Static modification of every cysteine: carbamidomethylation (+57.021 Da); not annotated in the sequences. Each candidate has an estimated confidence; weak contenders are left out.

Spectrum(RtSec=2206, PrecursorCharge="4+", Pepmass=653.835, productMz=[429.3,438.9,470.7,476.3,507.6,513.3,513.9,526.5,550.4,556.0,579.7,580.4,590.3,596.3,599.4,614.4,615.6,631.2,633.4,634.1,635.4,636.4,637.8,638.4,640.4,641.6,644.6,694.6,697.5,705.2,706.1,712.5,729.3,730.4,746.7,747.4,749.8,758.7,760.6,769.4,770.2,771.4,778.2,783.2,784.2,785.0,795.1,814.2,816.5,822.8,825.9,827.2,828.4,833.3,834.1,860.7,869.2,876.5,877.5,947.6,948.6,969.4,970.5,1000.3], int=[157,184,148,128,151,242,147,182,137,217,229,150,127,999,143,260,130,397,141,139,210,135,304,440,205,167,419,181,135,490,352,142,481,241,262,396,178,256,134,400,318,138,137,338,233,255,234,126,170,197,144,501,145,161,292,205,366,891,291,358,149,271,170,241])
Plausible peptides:
* M[Oxidation]NIHVTDAAKQALQQAFDANPGKK, 0.98
Elemental formula: C112H182N34O36S | Monoisotopic mass: 2611.3177 Da | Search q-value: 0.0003 | Protein match: Uncharacterized protein YqkB (yqkB, P54565) | Protein's organism: Bacillus subtilis | Order taken from the database: M1-A9, A12-L13, A19-N20, P21-K24
Assigned peaks:
m/z 596.3: y(17)+++ or y(6)-H2O
m/z 876.5: y(8)
m/z 705.2: b(13)++
m/z 729.3: y(7)
m/z 769.4: b(14)++
m/z 869.2: b(16)++
m/z 947.6: y(9)
m/z 877.5: y(8) iso1
m/z 969.4: b(9)
m/z 614.4: y(6)
m/z 758.7: y(14)++
m/z 730.4: y(7) iso1
m/z 694.6: y(13)++
m/z 970.5: b(9) iso1
m/z 429.3: y(4)
m/z 948.6: y(9) iso1

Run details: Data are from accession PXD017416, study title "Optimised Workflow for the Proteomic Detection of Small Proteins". Organism(s): Bacillus subtilis subsp. subtilis str. 168. Conditions of this sample: strain: 168 trp+; material: cells (intracellular proteins); extract: Arg-C digest; method: LTQ Orbitrap Elite, CID. Frag. method: CID. MS2 resolution: low (0.5 m/z tolerance).